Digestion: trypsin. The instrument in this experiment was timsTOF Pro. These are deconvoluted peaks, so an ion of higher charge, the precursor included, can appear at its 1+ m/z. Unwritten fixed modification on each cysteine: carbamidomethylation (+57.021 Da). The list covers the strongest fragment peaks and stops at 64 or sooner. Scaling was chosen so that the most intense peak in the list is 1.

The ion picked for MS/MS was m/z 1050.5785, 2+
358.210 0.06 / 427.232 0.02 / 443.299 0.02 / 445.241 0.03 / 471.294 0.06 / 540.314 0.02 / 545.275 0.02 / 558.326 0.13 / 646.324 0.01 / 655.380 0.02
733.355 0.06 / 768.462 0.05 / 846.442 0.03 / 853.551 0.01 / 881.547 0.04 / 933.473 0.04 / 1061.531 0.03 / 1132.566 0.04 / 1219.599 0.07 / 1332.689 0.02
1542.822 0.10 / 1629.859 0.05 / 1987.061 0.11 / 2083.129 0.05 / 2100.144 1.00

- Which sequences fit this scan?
  IPFISPLLSAQSISTGNQAR
Match probability: 99%

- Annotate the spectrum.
  b3 (358.210); a4 (443.299); internal PFIS (445.241); b4 (471.294); b5-H2O (540.314); y5 (545.275); b5 (558.326); y6 (646.324); b6 (655.380); y7 (733.355); b7 (768.462); y8 (846.442); a8 (853.551); b8 (881.547); y9 (933.473); y10 (1061.531); y11 (1132.566); y12 (1219.599); y13 (1332.689); y15 (1542.822); y16 (1629.859); y19 (1987.061); prec (2100.144)

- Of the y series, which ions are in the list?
  y5, y6, y7, y8, y9, y10, y11, y12, y13, y15, y16 and y19.